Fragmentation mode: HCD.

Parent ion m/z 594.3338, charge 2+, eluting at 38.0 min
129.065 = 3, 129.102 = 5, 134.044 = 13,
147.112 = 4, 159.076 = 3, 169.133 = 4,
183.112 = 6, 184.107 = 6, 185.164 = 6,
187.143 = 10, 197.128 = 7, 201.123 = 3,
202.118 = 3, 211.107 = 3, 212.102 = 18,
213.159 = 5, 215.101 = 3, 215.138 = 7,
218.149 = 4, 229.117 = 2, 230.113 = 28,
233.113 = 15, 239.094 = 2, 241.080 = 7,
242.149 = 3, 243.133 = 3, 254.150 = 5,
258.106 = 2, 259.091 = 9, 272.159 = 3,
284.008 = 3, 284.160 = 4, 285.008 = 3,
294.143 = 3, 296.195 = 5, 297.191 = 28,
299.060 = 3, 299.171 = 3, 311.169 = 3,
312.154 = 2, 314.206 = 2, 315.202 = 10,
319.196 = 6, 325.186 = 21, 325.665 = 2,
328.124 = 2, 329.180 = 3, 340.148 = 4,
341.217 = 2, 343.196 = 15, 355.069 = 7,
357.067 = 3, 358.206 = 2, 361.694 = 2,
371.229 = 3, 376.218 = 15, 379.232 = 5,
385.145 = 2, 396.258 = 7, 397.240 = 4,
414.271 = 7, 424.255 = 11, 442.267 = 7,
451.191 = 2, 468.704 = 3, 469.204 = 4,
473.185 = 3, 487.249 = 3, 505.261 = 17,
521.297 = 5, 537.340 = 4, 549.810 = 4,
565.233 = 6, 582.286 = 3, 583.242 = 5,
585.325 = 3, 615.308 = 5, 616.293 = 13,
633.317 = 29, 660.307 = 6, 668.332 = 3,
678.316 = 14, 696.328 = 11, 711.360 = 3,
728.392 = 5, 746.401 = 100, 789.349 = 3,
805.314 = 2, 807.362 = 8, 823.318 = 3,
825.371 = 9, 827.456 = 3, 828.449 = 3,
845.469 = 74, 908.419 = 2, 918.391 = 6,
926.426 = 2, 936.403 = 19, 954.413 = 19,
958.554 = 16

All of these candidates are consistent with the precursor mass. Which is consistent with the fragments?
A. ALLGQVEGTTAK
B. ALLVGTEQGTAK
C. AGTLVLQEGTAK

C
Matched b and y ions: 3 for A, 5 for B and 13 for C.

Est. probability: 0.99
Labelled peaks:
b2: 129.065
y1-H2O: 129.102
y1: 147.112
int(GT): 159.076
int(LV-CO): 185.164
int(TL-CO): 187.143
int(TL-H2O): 197.128
y2-NH3: 201.123
a3: 202.118
b3-H2O: 212.102
int(LV): 213.159
int(TL): 215.138
y2: 218.149
b3: 230.113
int(LQ): 242.149
int(GTL-H2O): 254.150
int(QE): 258.106
int(GTL): 272.159
int(TLV-H2O): 296.195
int(TLV): 314.206
a4: 315.202
y3: 319.196
b4-H2O: 325.186
int(VLQ): 341.217
b4: 343.196
y4-H2O: 358.206
int(GTLV): 371.229
y4: 376.218
a5: 414.271
b5-H2O: 424.255
b5: 442.267
y5-H2O: 487.249
y5: 505.261
y10-H2O++: 521.297
b6-H2O: 537.340
y11-H2O++: 549.810
precursor-H2O++: 585.325
y6-H2O: 615.308
y6-NH3: 616.293
y6: 633.317
y7-H2O: 728.392
y7: 746.401
y8-H2O: 827.456
y8-NH3: 828.449
y8: 845.469
y9: 958.554